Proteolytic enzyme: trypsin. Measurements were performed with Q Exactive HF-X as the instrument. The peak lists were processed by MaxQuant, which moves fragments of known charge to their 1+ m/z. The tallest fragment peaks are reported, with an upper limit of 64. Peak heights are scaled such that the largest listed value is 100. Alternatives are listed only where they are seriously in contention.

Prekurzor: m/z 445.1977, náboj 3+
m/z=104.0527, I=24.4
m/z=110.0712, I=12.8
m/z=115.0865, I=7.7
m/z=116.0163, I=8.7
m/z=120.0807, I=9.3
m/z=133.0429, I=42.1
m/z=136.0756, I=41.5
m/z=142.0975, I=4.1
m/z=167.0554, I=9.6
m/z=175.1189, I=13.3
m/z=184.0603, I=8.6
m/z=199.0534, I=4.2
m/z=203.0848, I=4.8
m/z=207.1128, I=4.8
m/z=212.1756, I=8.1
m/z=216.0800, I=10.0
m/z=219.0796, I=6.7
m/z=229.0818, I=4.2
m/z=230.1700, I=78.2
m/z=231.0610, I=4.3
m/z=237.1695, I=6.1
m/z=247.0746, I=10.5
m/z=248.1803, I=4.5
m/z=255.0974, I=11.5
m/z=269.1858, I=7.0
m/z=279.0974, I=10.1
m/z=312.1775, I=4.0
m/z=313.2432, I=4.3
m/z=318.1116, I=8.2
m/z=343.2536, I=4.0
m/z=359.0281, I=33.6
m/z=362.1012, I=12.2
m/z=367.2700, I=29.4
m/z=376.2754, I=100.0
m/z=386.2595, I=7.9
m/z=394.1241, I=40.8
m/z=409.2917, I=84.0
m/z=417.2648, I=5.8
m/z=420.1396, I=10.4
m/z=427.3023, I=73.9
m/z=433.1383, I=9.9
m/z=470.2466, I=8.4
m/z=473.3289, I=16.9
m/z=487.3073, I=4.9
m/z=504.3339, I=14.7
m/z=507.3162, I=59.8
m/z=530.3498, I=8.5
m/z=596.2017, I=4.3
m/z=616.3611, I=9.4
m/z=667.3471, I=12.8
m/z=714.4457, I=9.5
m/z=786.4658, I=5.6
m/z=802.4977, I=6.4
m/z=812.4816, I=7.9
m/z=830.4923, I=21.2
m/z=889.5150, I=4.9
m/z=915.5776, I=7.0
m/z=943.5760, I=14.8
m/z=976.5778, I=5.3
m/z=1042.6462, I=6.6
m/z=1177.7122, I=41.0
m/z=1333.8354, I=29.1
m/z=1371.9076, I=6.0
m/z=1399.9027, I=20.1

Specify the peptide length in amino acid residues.
The peptide has 9 residues.

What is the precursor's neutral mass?
From (m/z − 1.00728) × 3 we get 1332.571 Da.

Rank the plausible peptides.
YDDMAAC[Carbamidomethyl]MK[TMT6plex]
Estimated confidence: almost certain, 99%

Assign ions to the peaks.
[(376.2754, "y1"), (230.1700, "intact tag"), (507.3162, "y2"), (133.0429, "immonium C(cam)"), (136.0756, "immonium Y"), (394.1241, "b3"), (104.0527, "immonium M"), (667.3471, "y3"), (362.1012, "DDM internal"), (279.0974, "b2"), (433.1383, "DDMA internal"), (318.1116, "DMA internal"), (596.2017, "b5")]

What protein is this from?
14-3-3 protein zeta/delta (YWHAZ, P63104), residues 19 to 27.